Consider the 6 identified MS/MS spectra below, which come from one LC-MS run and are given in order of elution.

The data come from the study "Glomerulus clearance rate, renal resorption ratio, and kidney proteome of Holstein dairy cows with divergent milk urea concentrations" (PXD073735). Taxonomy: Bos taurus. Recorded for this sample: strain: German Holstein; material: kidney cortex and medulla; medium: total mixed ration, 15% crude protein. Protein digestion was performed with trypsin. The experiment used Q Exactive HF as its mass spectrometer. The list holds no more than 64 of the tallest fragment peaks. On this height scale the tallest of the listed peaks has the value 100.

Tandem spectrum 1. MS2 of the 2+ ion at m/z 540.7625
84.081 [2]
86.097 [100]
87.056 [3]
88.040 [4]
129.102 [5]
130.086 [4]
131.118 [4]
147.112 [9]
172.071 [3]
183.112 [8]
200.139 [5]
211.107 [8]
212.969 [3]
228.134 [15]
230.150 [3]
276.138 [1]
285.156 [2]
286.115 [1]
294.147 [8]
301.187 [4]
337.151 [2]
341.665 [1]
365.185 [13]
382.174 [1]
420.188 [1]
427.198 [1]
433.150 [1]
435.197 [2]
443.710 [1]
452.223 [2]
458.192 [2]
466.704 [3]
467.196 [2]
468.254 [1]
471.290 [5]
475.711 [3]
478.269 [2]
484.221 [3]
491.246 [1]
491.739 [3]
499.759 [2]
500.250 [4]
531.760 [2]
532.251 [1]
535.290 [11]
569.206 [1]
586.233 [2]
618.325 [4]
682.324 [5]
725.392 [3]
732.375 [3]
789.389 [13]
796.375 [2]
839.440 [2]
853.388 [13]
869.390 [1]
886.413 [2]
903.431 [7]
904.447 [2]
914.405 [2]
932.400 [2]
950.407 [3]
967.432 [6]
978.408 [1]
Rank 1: INGNM[Oxidation]GLAM[Oxidation]K 99%
Mods: oxidation on M5 and oxidation on M9 | Share of listed intensity explained: 82% | Protein match: Sterol carrier protein 2 (SCP2, P07857) | Residues: 521-530
Annotation: immonium K-NH3 at 84.081; immonium L/I at 86.097; immonium N at 87.056; y1-H2O at 129.102; y1-NH3 at 130.086; y1 at 147.112; NG internal at 172.071; a2 at 200.139; b2-NH3 at 211.107; b2 at 228.134; y2-CH4SO at 230.150; y2-H2O at 276.138; b3 at 285.156; NGN internal at 286.115; y2 at 294.147; y3-CH4SO at 301.187; y6^2 at 341.665; y3 at 365.185; b4-NH3 at 382.174; y8^2 at 427.198; NGNM[Oxidation] internal at 433.150; y9-CH4SO^2 at 452.223; y5-CH4SO at 471.290; y9-NH3^2 at 475.711; y4 at 478.269; y9^2 at 484.221; precursor-H2O^2 at 531.760; precursor-NH3^2 at 532.251; y5 at 535.290; b6-NH3 at 586.233; y6-CH4SO at 618.325; y6 at 682.324; y7-CH4SO at 732.375; y8-CH4SO at 789.389; y7 at 796.375; y8 at 853.388; y9-CH4SO at 903.431; y9-NH3 at 950.407; y9 at 967.432

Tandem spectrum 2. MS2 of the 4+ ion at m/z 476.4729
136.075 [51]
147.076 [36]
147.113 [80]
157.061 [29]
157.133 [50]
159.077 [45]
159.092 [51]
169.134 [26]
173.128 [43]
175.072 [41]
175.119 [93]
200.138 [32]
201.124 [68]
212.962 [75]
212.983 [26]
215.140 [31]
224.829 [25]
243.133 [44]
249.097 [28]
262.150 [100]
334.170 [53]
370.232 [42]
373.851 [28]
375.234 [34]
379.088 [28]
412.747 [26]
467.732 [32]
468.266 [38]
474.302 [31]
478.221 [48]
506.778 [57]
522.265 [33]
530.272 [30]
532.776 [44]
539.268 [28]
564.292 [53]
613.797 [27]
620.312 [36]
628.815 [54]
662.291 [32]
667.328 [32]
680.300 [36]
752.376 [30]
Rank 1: SSDDLEEDTGDHKVLSR 99%
Mods: none | Share of listed intensity explained: 31% | Protein match: Calmin (CLMN, A0A3Q1M7W6) | Residues: 943-959
Annotation: a2 at 147.076; b2-H2O at 157.061; b2 at 175.072; y1 at 175.119; y2 at 262.150; y6^2 at 370.232; y3 at 375.234; y4 at 474.302; y9^2 at 506.778; y10^2 at 564.292; y11^2 at 628.815

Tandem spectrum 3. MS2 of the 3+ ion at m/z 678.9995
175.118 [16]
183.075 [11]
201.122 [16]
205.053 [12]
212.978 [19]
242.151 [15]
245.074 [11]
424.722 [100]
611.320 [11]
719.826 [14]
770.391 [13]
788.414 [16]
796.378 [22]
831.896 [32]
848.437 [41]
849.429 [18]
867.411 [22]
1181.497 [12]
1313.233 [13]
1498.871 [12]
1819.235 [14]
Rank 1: LSTAANTGQIDDPREQYR 90%
Mods: none | Share of listed intensity explained: 60% | Protein match: Solute carrier family 41 member (SLC41A3, A0AAA9S513) | Residues: 116-133
Annotation: y1 at 175.118; b2 at 201.122; QI internal at 242.151; y6^2 at 424.722; y13^2 at 796.378; y14^2 at 831.896; y6 at 848.437; y15^2 at 867.411

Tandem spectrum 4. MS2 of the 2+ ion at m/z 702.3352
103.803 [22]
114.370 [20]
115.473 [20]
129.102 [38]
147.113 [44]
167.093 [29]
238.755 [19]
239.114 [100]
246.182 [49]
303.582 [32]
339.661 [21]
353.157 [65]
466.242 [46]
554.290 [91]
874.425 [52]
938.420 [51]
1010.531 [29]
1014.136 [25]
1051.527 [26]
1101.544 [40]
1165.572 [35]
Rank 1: THNLPEM[Oxidation]FGDVK 90%
Mods: oxidation on M7 | Share of listed intensity explained: 53% | Protein match: Uridine phosphorylase (UPP2, A0AAF6DLQ4) | Residues: 89-100
Annotation: y1-H2O at 129.102; y1 at 147.113; b2 at 239.114; y2 at 246.182; b3 at 353.157; b4 at 466.242; y8 at 938.420; y9 at 1051.527; y10 at 1165.572

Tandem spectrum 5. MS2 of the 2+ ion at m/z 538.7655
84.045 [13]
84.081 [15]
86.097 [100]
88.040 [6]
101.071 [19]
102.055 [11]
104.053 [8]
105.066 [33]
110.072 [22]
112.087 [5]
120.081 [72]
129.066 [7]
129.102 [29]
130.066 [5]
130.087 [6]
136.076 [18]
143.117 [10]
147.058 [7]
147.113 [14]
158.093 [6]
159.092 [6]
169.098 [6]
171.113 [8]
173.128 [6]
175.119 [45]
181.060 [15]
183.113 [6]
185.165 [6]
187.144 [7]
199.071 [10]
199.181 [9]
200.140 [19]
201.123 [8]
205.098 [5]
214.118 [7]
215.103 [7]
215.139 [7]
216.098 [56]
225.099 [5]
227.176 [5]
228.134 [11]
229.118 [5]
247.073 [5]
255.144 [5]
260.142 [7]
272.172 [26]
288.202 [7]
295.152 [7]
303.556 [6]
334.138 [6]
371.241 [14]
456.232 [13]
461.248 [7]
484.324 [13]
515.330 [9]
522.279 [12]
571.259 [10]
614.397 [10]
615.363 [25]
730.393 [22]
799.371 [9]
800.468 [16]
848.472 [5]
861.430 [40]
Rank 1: SQMDMLVPR 99%
Mods: none | Share of listed intensity explained: 44% | Protein match: Mitofusin 2 (MFN2, A0AAF6DM48) | Residues: 528-536
Annotation: immonium Q-NH3 at 84.045; immonium L/I at 86.097; immonium D at 88.040; immonium Q at 101.071; immonium M at 104.053; immonium R-NH3 at 112.087; y1-NH3 at 158.093; y1 at 175.119; b2-NH3 at 199.071; b2 at 216.098; y2-NH3 at 255.144; y2 at 272.172; y3 at 371.241; y4 at 484.324; y5 at 615.363; y6 at 730.393; y7 at 861.430

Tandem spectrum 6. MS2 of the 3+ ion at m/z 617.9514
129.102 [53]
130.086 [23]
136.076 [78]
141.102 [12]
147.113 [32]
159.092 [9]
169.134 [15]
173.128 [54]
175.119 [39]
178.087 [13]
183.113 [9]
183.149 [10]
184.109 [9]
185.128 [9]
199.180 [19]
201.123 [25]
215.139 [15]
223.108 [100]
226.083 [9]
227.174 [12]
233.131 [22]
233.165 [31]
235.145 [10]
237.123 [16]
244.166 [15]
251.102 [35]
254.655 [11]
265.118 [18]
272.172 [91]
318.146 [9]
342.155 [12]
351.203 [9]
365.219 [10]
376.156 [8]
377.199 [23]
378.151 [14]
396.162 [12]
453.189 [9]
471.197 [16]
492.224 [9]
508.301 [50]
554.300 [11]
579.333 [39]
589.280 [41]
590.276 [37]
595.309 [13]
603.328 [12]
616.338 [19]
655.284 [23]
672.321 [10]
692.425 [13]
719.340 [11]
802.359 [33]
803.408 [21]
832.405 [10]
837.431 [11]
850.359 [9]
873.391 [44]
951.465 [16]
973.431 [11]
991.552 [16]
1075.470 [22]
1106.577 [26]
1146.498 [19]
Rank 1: TVGM[Oxidation]LSNM[Oxidation]IAFYDMAR 99%
Mods: oxidation on M4 and oxidation on M8 | Share of listed intensity explained: 25% | Protein match: V-type proton ATPase catalytic subunit A (ATP6V1A, P31404) | Residues: 537-552
Annotation: immonium Y at 136.076; a2 at 173.128; y1 at 175.119; b2-H2O at 183.113; b2 at 201.123; GM[Oxidation]L internal at 318.146; y3 at 377.199; y4 at 492.224; y5 at 655.284; b7 at 719.340; y6 at 802.359; y7 at 873.391